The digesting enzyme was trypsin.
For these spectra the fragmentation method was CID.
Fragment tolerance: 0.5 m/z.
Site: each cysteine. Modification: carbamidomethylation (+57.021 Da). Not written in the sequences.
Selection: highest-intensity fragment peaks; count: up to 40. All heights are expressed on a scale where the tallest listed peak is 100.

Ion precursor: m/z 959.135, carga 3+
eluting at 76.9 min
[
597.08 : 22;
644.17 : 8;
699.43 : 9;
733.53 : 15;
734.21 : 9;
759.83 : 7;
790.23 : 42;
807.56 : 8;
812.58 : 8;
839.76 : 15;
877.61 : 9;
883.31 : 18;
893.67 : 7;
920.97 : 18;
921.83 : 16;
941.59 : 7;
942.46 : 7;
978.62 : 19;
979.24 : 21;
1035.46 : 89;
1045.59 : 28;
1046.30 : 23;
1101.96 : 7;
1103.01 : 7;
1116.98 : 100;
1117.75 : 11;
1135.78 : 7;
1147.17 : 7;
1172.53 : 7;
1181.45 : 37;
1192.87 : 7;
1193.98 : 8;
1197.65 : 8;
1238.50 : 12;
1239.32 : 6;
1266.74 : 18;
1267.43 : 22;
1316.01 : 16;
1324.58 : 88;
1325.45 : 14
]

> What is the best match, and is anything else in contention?
DIDGNEYIDYVLSWGPLILGHTNDR
Certainty: secure
Other contenders: none in contention

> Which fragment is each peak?
y11++ at 597.08 | b6 at 644.17 | y6 at 699.43 | y13++ at 733.53 | y14++ at 790.23 | b7 at 807.56 | y7 at 812.58 | y15++ at 839.76 | y23+++ at 883.31 | y16++ or y24+++ at 920.97 | y17++ at 978.62 | b9 or y18++ at 1035.46 | y19++ at 1116.98 | y10 at 1135.78 | y20++ at 1181.45 | y11 at 1192.87 | y21++ at 1238.50 | y22++ at 1266.74 | y23++ at 1324.58